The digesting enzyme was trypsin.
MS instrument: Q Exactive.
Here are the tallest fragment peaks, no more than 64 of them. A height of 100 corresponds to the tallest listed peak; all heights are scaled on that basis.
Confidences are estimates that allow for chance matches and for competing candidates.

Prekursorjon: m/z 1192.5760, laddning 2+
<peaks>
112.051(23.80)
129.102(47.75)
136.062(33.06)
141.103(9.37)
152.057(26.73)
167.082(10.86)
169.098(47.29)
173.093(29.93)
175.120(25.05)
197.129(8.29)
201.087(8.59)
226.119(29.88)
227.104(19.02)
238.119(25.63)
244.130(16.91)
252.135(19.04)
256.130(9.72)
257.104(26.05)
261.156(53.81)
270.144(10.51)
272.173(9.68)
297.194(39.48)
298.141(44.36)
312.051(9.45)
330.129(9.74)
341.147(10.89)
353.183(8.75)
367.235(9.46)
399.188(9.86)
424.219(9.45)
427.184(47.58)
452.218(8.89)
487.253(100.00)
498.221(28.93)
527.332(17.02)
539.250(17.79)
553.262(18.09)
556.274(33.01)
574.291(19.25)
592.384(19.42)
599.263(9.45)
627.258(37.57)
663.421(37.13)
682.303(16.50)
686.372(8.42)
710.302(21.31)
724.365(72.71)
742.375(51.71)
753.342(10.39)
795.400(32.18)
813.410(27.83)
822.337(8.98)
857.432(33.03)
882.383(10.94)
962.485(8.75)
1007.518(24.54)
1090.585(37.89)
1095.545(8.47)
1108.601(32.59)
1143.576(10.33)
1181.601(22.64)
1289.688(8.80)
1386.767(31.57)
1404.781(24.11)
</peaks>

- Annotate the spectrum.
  {"261.16": "y2", "487.25": "y4", "574.29": "y5", "742.38": "y7", "813.41": "y8", "1108.60": "y11", "1404.78": "y14", "173.09": "b2", "129.10": "y1-H2O", "244.13": "y2-NH3", "556.27": "y5-H2O", "724.37": "y7-H2O", "795.40": "y8-H2O", "1090.59": "y11-H2O", "1386.77": "y14-H2O", "1007.52": "y20-NH3^2", "256.13": "b3-H3PO4", "353.18": "b4-H3PO4", "424.22": "b5-H3PO4", "553.26": "b6-H3PO4", "682.30": "b7-H3PO4", "753.34": "b8-H3PO4", "882.38": "b9-H3PO4", "1143.58": "parent-H3PO4^2", "141.10": "internal-PA-CO", "169.10": "internal-PA", "197.13": "internal-PV", "201.09": "internal-AE", "227.10": "internal-EP", "297.19": "internal-PAK", "298.14": "internal-PAE", "330.13": "internal-AEE", "341.15": "internal-PEN", "367.24": "internal-PVVA", "427.18": "internal-PAEE", "498.22": "internal-PAEEA", "592.38": "internal-PAKPVV"}

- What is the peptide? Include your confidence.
  TAT[+79.9663]PAEEAEPAKPVVAPASPENK
Probability: 90%
Runners-up: T[+79.9663]ATPAEEAEPAKPVVAPASPENK (prob. 10%)

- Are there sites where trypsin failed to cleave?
  No site was missed.

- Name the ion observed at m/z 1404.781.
  Identity of m/z 1404.781: y14 - the last 14 residues (PAKPVVAPASPENK), charge 1+.